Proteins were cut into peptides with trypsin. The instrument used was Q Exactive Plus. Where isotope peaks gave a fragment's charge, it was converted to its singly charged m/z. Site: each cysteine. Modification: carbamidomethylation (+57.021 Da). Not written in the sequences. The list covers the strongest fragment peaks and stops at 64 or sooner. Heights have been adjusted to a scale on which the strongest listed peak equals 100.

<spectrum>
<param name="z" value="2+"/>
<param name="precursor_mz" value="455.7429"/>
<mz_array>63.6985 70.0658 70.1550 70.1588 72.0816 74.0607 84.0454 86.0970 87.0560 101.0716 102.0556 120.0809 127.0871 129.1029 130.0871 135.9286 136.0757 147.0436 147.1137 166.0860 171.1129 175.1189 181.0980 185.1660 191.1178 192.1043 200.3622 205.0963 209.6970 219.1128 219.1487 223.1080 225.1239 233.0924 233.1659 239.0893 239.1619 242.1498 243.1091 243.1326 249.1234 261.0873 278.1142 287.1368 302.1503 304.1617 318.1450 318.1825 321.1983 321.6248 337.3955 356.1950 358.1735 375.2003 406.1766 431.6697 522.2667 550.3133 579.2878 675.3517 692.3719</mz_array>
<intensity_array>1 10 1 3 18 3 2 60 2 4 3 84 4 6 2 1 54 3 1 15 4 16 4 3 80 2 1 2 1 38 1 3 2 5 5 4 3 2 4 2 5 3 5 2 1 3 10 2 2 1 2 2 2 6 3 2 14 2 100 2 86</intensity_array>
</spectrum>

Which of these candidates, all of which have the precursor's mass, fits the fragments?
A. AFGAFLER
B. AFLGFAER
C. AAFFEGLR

B; AFLGFAER. Counting the matched b and y ions gives 5 for A, 7 for B and 1 for C.

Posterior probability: 99%
Fragment ions: 84.0454 imm(E-H2O); 86.0970 imm(L/I); 102.0556 imm(E); 120.0809 imm(F); 171.1129 internal LG; 175.1189 y1; 191.1178 a2; 205.0963 internal GF; 219.1128 b2; 287.1368 y2-NH3; 304.1617 y2; 318.1825 internal FLG; 358.1735 y3-NH3; 375.2003 y3; 522.2667 y4; 579.2878 y5; 675.3517 y6-NH3; 692.3719 y6